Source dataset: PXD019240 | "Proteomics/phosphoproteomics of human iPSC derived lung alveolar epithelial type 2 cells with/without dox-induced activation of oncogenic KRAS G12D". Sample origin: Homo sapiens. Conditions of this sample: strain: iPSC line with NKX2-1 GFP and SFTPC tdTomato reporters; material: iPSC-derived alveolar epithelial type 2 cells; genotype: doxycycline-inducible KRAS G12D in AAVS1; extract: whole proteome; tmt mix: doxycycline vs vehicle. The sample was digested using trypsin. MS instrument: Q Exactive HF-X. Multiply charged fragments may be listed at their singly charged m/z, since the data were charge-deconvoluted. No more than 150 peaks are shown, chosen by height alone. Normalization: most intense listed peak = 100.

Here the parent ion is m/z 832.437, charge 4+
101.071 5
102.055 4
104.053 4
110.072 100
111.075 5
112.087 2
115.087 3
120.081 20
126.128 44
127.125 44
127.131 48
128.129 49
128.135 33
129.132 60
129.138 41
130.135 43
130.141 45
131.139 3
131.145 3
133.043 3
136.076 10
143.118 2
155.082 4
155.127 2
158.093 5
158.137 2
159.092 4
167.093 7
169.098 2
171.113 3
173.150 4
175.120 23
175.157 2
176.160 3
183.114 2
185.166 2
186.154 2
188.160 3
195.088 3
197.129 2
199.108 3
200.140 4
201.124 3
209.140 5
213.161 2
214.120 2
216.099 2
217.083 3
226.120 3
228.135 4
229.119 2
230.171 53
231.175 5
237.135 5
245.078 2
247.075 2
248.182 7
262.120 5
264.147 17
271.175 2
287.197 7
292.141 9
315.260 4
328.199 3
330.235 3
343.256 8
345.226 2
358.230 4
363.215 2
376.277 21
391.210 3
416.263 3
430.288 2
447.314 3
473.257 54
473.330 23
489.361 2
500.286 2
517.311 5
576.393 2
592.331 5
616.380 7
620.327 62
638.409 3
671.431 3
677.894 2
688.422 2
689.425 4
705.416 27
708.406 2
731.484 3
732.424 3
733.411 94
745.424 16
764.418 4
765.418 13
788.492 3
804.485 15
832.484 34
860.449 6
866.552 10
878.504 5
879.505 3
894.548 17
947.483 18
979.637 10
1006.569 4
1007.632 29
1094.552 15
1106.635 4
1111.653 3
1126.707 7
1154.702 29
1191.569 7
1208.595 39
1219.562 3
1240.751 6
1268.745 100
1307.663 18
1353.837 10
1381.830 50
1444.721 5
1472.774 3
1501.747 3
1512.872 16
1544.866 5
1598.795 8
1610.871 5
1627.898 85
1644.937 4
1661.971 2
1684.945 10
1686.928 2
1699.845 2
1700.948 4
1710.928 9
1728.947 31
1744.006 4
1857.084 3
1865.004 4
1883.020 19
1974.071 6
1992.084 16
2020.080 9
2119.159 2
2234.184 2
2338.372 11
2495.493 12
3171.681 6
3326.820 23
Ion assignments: Imm-E (102.06), Imm-M (104.05), Imm-H (110.07), Imm-H isotope (111.08), Imm-R-NH3 (112.09), Imm-F (120.08), reporter ion (126.13), reporter ion (127.13), reporter ion (127.13), reporter ion (128.13), reporter ion (128.14), reporter ion (129.13), reporter ion (129.14), reporter ion (130.14), reporter ion (130.14), reporter ion (131.14), reporter ion (131.15), Imm-Y (136.08), int(GL-CO) (143.12), int(PG) (155.08), y1-NH3 (158.09), int(GH-CO) (167.09), int(GL) (171.11), y1 (175.12), int(VT-H2O) (183.11), int(GH) (195.09), int(TP) (199.11), int(NI-CO) (200.14), int(VT) (201.12), int(HV-CO) (209.14), int(VN) (214.12), int(DT) (217.08), int(NI) (228.14), int(EV) (229.12), cleaved tag (230.17), cleaved tag isotope (231.18), int(HV) (237.14), int(DE) (245.08), int(MD) (247.08), int(FN) (262.12), y2-NH3 (271.18), int(PGH) (292.14), y3-NH3 (328.20), y3 (345.23), int(PGHV) (391.21), y4 (416.26), y5-NH3 (500.29), y5 (517.31), y6 (616.38), b3 (731.48), y7 (745.42), y8 (860.45), a4 (866.55), b4 (894.55), y9 (947.48), a5 (979.64), b5 (1007.63), y10 (1094.55), a6 (1126.71), b6 (1154.70), y11-NH3 (1191.57), y11 (1208.60), a7 (1240.75), b7 (1268.75), y12 (1307.66), a8 (1353.84), b8 (1381.83), y13 (1444.72), y14 (1501.75), b9 (1512.87), y15 (1598.80), b10-NH3 (1610.87), b10 (1627.90), y16 (1699.85), a11 (1700.95), b11-H2O (1710.93), b11 (1728.95), b13-H2O (1865.00), b13 (1883.02), a14 (1992.08), b14 (2020.08), b15 (2119.16)
Assignment: [+229.1629]-GK[+229.1629]SYLFNIMDTPGHVNFSDEVTAGLR (0.99)
PTMs: a TMT 6/10/11-plex tag on the N-terminus and a TMT 6/10/11-plex tag on K2
Bond coverage: 22 of 25
Source protein: 116 kDa U5 small nuclear ribonucleoprotein component (EFTUD2, Q15029)
Location: 195-220
Organism: Homo sapiens
Precursor neutral mass: 3325.719 Da
Order not fixed by the main ion series: G1-S3, G24-L25